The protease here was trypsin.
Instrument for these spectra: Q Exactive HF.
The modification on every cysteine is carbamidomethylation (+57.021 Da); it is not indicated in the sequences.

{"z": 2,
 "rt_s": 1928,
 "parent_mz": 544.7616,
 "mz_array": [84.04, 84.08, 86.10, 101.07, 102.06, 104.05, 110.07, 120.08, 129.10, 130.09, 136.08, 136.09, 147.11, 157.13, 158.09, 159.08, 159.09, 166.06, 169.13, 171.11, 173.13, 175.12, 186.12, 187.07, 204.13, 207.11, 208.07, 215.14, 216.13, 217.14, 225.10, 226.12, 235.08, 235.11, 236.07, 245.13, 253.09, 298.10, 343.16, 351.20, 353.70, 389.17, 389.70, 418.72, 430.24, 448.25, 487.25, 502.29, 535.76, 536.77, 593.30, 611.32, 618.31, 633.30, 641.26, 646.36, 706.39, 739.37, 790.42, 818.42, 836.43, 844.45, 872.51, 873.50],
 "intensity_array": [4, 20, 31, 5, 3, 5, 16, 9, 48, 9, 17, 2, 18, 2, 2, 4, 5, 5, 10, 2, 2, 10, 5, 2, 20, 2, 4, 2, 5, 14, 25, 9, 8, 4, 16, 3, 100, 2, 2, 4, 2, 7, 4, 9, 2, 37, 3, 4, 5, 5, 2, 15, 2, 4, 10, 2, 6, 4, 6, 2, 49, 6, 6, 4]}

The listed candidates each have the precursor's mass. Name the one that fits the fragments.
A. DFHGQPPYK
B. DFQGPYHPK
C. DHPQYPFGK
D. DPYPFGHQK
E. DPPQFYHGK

Answer C: DHPQYPFGK. Per candidate, the matched b and y ions number 2 for A, 2 for B, 11 for C, 2 for D and 3 for E.

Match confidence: 99%
Fragment matches:
mz,ion
147.11,y1
204.13,y2
351.20,y3
448.25,y4
611.32,y5
739.37,y6
836.43,y7
418.72,y7 2+
487.25,y8 2+
253.09,b2
641.26,b5
129.10,y1-H2O
130.09,y1-NH3
186.12,y2-H2O
430.24,y4-H2O
235.08,b2-H2O
225.10,a2
535.76,precursor-H2O 2+
226.12,int. PQ
633.30,int. PQYPF
84.04,Imm-Q-NH3
84.08,Imm-K-NH3
101.07,Imm-Q
110.07,Imm-H
120.08,Imm-F
136.08,Imm-Y